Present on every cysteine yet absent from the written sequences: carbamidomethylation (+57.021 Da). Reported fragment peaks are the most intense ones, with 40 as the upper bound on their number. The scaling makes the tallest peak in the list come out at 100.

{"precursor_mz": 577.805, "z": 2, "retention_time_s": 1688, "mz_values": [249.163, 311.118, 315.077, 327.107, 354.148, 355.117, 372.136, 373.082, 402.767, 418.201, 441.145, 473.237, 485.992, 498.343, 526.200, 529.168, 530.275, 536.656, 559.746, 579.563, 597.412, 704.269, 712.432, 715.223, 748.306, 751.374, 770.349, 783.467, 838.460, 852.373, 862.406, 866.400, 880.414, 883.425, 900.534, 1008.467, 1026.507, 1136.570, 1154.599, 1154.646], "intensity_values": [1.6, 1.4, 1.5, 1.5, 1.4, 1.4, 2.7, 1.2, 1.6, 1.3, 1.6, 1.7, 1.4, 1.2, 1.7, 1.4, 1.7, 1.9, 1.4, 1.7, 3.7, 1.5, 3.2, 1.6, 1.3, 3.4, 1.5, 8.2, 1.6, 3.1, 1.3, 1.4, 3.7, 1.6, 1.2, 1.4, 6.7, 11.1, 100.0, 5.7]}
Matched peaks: 498.343 y4; 597.412 y5 +V; 712.432 y6 +D; 783.467 y7 +A; 1026.507 y8 +Y[Phospho]; 372.136 b2 +KY[Phospho]; 770.349 b6; 883.425 b7 +I; 866.400 b7-NH3; 1154.599 precursor
Best candidate: KY[Phospho]ADVIIPR
Conf.: high, 99%
Chemical formula: C50H84N13O16P; Monoisotopic mass: 1153.5897 Da; Observed mass: 1153.595 Da; Order taken from the database: P8-R9

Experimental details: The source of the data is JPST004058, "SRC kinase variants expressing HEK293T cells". Taxon: Homo sapiens. Experimental condition: strain: HEK293T; material: cell lysate; extract: TiO2 phosphopeptide enrichment. Proteins were digested with trypsin.